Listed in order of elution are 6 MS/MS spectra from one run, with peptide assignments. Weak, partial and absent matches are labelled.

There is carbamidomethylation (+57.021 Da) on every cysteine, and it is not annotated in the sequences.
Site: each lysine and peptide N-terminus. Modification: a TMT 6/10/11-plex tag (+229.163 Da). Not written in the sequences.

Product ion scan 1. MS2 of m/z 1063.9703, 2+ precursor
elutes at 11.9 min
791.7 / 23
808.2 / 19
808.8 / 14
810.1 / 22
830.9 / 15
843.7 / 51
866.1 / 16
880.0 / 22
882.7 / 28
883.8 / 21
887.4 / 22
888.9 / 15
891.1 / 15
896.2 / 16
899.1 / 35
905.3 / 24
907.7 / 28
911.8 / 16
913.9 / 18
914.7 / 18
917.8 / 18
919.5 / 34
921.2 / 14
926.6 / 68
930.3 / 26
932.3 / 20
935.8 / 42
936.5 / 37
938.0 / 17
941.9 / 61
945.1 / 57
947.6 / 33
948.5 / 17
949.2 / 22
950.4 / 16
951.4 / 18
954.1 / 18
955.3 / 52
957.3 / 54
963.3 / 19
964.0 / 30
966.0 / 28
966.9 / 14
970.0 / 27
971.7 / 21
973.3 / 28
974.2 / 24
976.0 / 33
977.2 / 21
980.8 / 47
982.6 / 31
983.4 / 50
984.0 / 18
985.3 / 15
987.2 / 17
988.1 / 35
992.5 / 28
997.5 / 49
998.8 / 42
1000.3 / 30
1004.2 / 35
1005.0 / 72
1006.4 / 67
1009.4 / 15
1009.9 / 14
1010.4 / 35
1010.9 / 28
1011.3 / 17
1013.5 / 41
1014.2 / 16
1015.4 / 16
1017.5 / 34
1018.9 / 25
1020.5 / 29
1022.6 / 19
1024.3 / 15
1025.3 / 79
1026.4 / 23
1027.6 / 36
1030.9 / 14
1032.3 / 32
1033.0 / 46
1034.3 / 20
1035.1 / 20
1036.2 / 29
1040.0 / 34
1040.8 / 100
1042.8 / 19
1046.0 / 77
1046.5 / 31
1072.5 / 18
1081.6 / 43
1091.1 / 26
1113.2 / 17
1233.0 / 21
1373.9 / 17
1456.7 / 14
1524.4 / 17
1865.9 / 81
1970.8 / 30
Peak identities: 896.2 is y10, 919.5 is b9, 1006.4 is b10, 1865.9 is b20
Call: DGSGGASGTSQPSSGGGSSN[Deamidated]SR
Reliability: 0.25
Competing matches: DGSGGASGTSQ[Deamidated]PSSGGGSSNSR - 0.15; another sequence or form - 0.60
Same sequence; the site is what is uncertain.

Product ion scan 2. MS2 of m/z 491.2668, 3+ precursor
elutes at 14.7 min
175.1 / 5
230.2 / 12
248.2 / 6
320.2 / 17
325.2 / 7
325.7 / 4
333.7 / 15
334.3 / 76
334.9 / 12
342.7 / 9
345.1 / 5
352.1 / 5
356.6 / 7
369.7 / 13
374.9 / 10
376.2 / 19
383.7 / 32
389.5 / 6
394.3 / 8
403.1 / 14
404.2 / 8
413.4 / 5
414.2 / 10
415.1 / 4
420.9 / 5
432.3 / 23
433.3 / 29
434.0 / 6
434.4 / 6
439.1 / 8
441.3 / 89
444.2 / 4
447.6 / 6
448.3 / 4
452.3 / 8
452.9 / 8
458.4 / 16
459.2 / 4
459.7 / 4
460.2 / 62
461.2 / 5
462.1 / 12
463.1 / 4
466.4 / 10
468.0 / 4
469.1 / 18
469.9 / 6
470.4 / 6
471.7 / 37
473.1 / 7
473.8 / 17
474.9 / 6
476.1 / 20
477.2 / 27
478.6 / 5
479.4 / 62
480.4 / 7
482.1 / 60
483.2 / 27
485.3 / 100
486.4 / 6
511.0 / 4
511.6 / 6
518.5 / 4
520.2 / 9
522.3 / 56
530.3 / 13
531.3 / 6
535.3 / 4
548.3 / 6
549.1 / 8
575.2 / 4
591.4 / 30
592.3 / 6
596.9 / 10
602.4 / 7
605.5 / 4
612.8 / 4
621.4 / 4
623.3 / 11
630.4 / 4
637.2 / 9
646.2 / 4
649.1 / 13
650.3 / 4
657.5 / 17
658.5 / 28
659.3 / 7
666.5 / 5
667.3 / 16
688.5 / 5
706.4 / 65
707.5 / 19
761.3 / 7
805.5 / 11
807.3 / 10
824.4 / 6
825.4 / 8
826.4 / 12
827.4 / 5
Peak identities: 334.3 is b4(2+), 376.2 is y1, 383.7 is b5(2+), 432.3 is b6-18(2+), 433.3 is y2, 441.3 is b6(2+), 471.7 is y7(2+), 485.3 is parent-18(3+), 530.3 is b3, 531.3 is b3+i, 591.4 is y4, 592.3 is y4+i, 667.3 is b4, 706.4 is y5, 707.5 is y5+i, 805.5 is y6
Call: GQN[Deamidated]HVDTGGK
Reliability: 0.90
Competing matches: GQ[Deamidated]NHVDTGGK - 0.05
Same sequence; the site is what is uncertain.
Elemental formula: C56[13C]8H104N16[15N]2O21

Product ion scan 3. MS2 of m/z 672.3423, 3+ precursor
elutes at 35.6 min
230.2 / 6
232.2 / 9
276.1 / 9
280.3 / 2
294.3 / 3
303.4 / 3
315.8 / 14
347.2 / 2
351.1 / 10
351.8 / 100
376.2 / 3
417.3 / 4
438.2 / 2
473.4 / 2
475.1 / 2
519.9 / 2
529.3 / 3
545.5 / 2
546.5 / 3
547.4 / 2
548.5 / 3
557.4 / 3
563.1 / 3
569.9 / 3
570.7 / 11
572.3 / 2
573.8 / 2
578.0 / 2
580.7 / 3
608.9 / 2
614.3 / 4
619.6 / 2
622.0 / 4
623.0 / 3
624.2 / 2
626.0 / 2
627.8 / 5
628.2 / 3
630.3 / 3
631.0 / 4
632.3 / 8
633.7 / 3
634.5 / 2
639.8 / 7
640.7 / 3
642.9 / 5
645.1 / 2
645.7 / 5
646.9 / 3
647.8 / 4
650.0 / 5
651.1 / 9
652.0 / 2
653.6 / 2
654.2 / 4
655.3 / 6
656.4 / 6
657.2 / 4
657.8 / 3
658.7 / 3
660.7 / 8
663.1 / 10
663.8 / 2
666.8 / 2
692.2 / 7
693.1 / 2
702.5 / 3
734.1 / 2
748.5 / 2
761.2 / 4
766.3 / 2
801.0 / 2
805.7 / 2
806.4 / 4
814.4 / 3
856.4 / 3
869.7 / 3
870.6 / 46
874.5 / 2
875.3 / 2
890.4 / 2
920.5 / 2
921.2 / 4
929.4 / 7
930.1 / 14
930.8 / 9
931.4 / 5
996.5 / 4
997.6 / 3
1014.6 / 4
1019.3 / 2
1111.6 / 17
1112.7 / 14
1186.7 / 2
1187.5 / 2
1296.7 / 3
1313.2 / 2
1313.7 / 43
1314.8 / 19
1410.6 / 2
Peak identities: 276.1 is y2, 351.8 is b2(2+), 614.3 is y5-18, 632.3 is y5, 702.5 is b2, 870.6 is b10(2+), 890.4 is y7, 996.5 is b4, 997.6 is b4+i, 1019.3 is y8, 1313.7 is y10, 1314.8 is y10+i
Call: KN[Deamidated]MYEEEINETR
Reliability: 0.99
Elemental formula: C80[13C]8H141N19[15N]2O30S
Protein match: Lamin-B1 (Lmnb1, P14733)

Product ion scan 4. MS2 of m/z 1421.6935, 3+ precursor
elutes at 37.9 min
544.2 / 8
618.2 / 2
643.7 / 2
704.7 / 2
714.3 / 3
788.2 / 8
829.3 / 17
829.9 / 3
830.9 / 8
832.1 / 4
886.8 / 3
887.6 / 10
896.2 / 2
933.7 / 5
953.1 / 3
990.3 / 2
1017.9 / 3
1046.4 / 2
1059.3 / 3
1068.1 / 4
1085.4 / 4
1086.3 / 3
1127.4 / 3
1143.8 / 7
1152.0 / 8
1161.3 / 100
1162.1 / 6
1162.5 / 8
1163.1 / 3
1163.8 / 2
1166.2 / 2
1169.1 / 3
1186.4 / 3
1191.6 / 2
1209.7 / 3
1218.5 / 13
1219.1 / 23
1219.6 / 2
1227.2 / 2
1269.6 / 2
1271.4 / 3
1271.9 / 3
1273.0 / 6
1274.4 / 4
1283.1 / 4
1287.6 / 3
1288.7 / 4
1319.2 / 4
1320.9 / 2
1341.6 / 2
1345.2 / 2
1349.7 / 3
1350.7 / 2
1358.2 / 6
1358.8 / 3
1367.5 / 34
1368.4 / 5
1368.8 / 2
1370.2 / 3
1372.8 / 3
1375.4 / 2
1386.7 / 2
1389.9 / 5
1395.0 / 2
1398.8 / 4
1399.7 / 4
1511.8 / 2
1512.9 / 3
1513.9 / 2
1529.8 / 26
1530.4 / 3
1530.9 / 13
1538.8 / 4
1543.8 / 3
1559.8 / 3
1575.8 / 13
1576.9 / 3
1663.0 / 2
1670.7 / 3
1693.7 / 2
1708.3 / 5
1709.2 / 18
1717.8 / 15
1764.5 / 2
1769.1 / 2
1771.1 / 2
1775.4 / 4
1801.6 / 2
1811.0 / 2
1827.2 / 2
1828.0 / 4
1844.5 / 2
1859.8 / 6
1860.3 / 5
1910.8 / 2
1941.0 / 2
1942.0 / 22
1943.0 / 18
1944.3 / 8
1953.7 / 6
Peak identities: 544.2 is b3, 714.3 is b5, 829.3 is b6, 933.7 is y4, 1085.4 is b8, 1161.3 is y17(2+), 1191.6 is y6, 1218.5 is y18(2+), 1269.6 is b10-18, 1283.1 is y19(2+), 1287.6 is b10, 1367.5 is y21(2+), 1511.8 is b12-18, 1529.8 is b12, 1538.8 is y24(2+), 1575.8 is y10, 1576.9 is y10+i, 1663.0 is y11, 1717.8 is y27(2+), 1942.0 is b16, 1943.0 is b16+i
Call: QADVADQQTTELPAEN[Deamidated]GETENQSPASEEEKEAK isolated at M+1
Reliability: 0.85
Competing matches: another sequence or form - 0.15
Elemental formula: C168[13C]12H288N43[15N]3O72
Protein match: Non-histone chromosomal protein HMG-14 (Hmgn1, P18608)

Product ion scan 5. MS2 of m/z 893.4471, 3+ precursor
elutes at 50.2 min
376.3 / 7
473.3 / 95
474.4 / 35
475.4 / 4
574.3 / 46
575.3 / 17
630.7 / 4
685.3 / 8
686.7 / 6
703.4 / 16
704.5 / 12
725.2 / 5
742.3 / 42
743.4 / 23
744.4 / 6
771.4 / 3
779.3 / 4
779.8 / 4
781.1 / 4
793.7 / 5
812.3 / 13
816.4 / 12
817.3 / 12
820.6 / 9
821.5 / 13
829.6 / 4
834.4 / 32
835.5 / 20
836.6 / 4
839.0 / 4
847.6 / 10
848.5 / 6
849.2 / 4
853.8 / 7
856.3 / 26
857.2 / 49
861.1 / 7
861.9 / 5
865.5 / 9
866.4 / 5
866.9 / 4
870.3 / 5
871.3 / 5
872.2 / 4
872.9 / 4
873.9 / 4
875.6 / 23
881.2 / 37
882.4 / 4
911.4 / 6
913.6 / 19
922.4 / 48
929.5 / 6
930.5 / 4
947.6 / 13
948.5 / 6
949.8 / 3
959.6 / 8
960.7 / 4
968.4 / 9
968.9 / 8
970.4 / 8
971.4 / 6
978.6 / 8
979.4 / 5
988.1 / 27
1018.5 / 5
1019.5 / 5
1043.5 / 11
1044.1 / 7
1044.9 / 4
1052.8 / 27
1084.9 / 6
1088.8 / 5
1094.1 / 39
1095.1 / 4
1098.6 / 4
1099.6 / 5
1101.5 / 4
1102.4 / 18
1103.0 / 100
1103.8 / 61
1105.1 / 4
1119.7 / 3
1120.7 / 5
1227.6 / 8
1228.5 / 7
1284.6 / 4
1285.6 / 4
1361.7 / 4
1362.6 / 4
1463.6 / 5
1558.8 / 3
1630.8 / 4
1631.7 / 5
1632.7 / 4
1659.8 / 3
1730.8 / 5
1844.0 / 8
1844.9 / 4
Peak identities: 376.3 is y1, 473.3 is y2, 474.4 is y2+i, 574.3 is y3 or b4, 685.3 is y4-18, 703.4 is y4, 742.3 is b6, 743.4 is b6+i, 816.4 is y5-18, 834.4 is y5, 835.5 is y5+i, 856.3 is b16-18(2+), 865.5 is b16(2+), 922.4 is b17(2+), 929.5 is y6-18, 947.6 is y6, 948.5 is y6+i, 968.4 is y16(2+), 970.4 is b8, 971.4 is b8+i, 1018.5 is y7, 1098.6 is b9, 1102.4 is b20(2+) or y19(2+), 1119.7 is y8, 1227.6 is b10, 1228.5 is b10+i, 1284.6 is b11, 1285.6 is b11+i
Call: DAGTPAPMQEGN[Deamidated]GTTAIMETPK isolated at M+2
Reliability: 0.90
Elemental formula: C107[13C]8H188N26[15N]2O40S2
Protein match: Proliferation marker protein Ki-67 (Mki67, E9PVX6)

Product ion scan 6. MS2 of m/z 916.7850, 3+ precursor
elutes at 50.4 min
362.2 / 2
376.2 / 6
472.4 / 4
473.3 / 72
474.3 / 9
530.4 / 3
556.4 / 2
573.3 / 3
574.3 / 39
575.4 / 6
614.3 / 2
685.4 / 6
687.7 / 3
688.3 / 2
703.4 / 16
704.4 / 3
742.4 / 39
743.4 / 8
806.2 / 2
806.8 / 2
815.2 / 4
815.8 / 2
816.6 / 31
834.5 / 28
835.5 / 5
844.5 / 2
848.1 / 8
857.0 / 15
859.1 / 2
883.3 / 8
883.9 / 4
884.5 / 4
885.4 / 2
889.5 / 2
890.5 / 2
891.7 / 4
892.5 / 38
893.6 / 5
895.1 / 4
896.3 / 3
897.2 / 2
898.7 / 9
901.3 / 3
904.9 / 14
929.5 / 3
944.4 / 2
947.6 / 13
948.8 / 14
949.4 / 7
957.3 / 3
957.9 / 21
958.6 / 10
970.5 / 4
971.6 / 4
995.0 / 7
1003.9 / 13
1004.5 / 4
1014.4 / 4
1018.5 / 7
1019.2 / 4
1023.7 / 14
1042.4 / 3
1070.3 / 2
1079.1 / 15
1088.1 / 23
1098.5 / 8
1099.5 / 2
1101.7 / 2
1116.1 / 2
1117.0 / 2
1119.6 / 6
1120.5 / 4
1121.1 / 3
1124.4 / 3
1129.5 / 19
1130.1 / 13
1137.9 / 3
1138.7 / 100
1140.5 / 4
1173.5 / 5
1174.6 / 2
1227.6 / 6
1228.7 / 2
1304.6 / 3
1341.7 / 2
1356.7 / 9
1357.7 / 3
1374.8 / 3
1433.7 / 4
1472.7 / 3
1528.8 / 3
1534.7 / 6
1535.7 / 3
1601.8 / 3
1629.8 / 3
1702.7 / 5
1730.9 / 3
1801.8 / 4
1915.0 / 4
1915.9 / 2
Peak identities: 376.2 is y1, 473.3 is y2, 474.3 is y2+i, 574.3 is b4 or y3, 703.4 is y4, 704.4 is y4+i, 742.4 is b6, 743.4 is b6+i, 834.5 is y5, 835.5 is y5+i, 857.0 is b15-18(2+), 892.5 is b16-18(2+), 947.6 is y6, 957.9 is b17(2+), 970.5 is b8, 1003.9 is y16(2+), 1023.7 is b18(2+), 1079.1 is b19-18(2+) or y18-18(2+), 1088.1 is b19(2+) or y18(2+), 1098.5 is b9, 1099.5 is b9+i, 1101.7 is y8-18, 1119.6 is y8, 1120.5 is y8+i, 1129.5 is b20-18(2+) or y19-18(2+), 1138.7 is y19(2+) or b20(2+), 1227.6 is b10, 1228.7 is b10+i, 1356.7 is b11, 1357.7 is b11+i, 1528.8 is b13, 1629.8 is b14, 1730.9 is b15, 1801.8 is b16, 1915.0 is b17, 1915.9 is b17+i
Call: DAGTPAPMQEEN[Deamidated]GTTAIMETPK
Reliability: 0.45
Competing matches: another sequence or form - 0.55

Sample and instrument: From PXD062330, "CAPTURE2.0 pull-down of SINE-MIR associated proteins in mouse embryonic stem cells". The analysed material came from Mus musculus. The study asks which proteins associate with MIR (a SINE transposable element family) in mouse embryonic stem cells. Cell lines expressing biotinylated dCas9 with MIR-targeting sgRNAs were used for CAPTURE2.0 biotin pull-down, and the captured proteins were quantified by TMT-labelled mass spectrometry, with the conditions multiplexed in one run. The sample: strain: embryonic stem cells; material: cells; extract: CAPTURE2.0 biotin pull-down (biotinylated dCas9 with MIR-targeting sgRNAs). Digestion of the proteins employed trypsin. How were the spectra acquired? On Orbitrap Eclipse, using CID. Fragments were measured at unit resolution, so match them within 0.5 m/z.